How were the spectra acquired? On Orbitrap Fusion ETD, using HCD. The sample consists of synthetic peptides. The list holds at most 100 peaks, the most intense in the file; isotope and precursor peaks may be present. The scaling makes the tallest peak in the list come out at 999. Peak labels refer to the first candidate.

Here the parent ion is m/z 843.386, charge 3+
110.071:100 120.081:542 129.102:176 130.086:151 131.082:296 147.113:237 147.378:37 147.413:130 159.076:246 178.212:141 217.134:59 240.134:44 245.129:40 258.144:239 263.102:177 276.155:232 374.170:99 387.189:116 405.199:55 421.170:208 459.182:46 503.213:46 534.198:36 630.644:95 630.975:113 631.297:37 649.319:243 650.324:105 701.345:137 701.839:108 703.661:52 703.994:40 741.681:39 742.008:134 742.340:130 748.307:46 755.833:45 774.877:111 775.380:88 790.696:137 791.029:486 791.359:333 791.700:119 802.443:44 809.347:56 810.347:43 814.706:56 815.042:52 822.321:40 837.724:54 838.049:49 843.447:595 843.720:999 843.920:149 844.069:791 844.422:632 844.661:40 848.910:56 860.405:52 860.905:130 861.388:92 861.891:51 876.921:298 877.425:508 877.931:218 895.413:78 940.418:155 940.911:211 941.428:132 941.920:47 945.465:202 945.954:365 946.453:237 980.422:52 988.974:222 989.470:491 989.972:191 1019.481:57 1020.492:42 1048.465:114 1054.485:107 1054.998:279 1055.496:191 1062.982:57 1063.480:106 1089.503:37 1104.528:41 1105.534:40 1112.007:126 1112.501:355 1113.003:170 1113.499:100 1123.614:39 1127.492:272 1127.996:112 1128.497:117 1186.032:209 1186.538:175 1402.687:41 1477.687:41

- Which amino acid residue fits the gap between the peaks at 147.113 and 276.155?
  A gap of 129.042 fits glutamate (E), residue mass 129.043.

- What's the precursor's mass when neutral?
  2527.136 Da = 3 × (m/z − 1.00728).

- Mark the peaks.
  m/z 110.071: immonium H
m/z 120.081: immonium F
m/z 129.102: y1-H2O
m/z 130.086: y1-NH3
m/z 131.082: a2
m/z 147.113: y1
m/z 159.076: b2
m/z 217.134: int. FP-CO
m/z 245.129: int. FP
m/z 258.144: y2-H2O
m/z 263.102: int. FD
m/z 276.155: y2
m/z 374.170: int. PFE
m/z 387.189: y3-H2O
m/z 405.199: y3
m/z 421.170: b4
m/z 503.213: int. PFEE
m/z 534.198: b5-H2O
m/z 631.297: y5-H2O
m/z 649.319: y5
m/z 650.324: y5 isotope
m/z 701.345: y11 2+
m/z 701.839: y11 2+ isotope
m/z 741.681: y18 3+
m/z 774.877: y12 2+
m/z 775.380: y12 2+ isotope
m/z 790.696: y19 3+
m/z 809.347: y6
m/z 810.347: y6 isotope
m/z 837.724: precursor-NH3 3+
m/z 838.049: precursor-NH3 3+ isotope
m/z 860.405: b15 2+
m/z 876.921: y14 2+
m/z 877.425: y14 2+ isotope
m/z 877.931: y14 2+ 2nd isotope
m/z 940.418: b16 2+
m/z 940.911: b16 2+ isotope
m/z 941.428: b16 2+ 2nd isotope
m/z 941.920: b16 2+ 3rd isotope
m/z 945.465: y15 2+
m/z 945.954: y15 2+ isotope
m/z 946.453: y15 2+ 2nd isotope
m/z 1019.481: y8
m/z 1020.492: y8 isotope
m/z 1054.485: y17 2+
m/z 1112.007: y18 2+

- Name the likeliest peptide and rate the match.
  - SAFDMSHGFFPREPIC(+57.02)PFEEK (prob. 0.99)